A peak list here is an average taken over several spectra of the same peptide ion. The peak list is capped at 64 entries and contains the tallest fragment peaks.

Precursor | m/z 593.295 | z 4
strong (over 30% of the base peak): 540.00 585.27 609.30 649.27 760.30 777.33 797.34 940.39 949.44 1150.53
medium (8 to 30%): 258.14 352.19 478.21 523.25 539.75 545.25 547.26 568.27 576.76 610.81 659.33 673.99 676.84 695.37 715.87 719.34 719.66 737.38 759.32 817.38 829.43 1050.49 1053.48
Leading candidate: TLHQEKPEEKPLYQGNSDEK
Confidence: 99%
Alternative assignments: none in contention
Mods: none; Chemical formula: C102H160N28O37; Intensity explained: 73%
Interpreted peaks: y2-H2O 258.14, b3 352.19, y4 478.21, internal HQEK 523.25, y18(4+) 539.75, y18(4+) 13C 540.00, y14(3+) 545.25, b5 609.30, b10(2+) 610.81, y6 649.27, b11(2+) 659.33, b12(2+) 715.87, y18(3+) 719.34, y18(3+) 13C 719.66, b6 737.38, y7-H2O 759.32, y7-NH3 760.30, y7 777.33, y14(2+) 817.38, y8 940.39, y9 1053.48, y10 1150.53

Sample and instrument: The sample was prepared from Zea mays. Fragmentation technique: CID.